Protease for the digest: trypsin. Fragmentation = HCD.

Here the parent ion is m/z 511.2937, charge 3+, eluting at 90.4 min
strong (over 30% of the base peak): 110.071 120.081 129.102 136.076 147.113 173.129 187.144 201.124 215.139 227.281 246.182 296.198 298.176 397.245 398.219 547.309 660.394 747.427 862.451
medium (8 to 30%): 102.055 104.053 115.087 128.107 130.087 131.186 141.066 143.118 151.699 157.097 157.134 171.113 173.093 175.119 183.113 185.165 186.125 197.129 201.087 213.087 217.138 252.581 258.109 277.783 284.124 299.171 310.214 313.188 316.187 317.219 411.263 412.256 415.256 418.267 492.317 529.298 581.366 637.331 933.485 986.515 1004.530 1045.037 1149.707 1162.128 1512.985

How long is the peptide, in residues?
Number of residues: 15.

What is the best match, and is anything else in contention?
VTITIAADSIETAVK, probability 99%

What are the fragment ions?
102.06 = imm E | 129.10 = y1-H2O | 130.09 = y1-NH3 | 143.12 = internal-AV-CO | 147.11 = y1 | 171.11 = internal-AV | 173.09 = internal-TA | 173.13 = a2 | 183.11 = b2-H2O | 187.14 = internal-TI-CO | 197.13 = internal-TI-H2O | 201.12 = b2 | 215.14 = internal-TI | 246.18 = y2 | 258.11 = internal-AAD | 296.20 = b3-H2O | 298.18 = internal-TIT-H2O | 316.19 = internal-TIT | 317.22 = y3 | 397.25 = b4-H2O | 415.26 = b4 | 418.27 = y4 | 529.30 = y5-H2O | 547.31 = y5 | 581.37 = b6-H2O | 660.39 = y6 | 747.43 = y7 | 862.45 = y8 | 933.49 = y9 | 986.52 = y10-H2O | 1004.53 = y10